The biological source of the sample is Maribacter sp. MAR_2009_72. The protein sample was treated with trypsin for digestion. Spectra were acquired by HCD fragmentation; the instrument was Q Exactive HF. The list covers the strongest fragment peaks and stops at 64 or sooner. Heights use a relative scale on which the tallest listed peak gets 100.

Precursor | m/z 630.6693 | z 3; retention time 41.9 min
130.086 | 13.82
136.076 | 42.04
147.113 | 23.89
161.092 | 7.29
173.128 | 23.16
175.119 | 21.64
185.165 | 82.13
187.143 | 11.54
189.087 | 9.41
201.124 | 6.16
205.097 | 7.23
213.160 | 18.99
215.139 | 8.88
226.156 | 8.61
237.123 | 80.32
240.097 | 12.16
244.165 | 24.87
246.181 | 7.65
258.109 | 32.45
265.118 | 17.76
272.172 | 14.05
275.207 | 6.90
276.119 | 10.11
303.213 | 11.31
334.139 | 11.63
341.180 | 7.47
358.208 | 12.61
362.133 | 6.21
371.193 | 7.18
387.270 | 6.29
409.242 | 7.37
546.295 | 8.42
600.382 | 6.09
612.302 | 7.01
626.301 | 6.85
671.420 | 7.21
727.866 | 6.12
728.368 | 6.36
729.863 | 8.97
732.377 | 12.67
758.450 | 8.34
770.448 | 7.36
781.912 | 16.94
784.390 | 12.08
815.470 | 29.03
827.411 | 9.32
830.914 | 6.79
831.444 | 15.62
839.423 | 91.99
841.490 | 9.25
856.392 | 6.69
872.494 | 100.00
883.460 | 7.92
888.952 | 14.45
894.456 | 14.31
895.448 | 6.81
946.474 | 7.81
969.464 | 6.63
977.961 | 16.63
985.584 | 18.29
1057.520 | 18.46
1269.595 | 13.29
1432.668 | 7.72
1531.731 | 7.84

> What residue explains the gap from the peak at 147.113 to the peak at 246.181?
That is a gap of 99.068, so it matches valine (V) (residue mass 99.068).

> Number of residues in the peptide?
The peptide is 17 residues long.

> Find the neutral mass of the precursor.
Using (m/z − 1.00728) × 3, the mass is 1888.986 Da.

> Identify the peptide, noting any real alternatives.
LVN(+0.98)STRPNLPSATEYVK
Confidence: probable, 95%

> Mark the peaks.
130.086 = y1-17; 136.076 = imm(Y); 147.113 = y1; 185.165 = a2; 213.160 = b2; 246.181 = y2; 409.242 = y3; 732.377 = b14-18^2; 781.912 = y14^2; 830.914 = y15-17^2; 839.423 = y15^2; 883.460 = b8; 888.952 = y16^2; 894.456 = y8

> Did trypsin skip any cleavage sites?
The peptide contains none.

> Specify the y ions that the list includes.
y1, y2, y3, y8, y14, y15 and y16.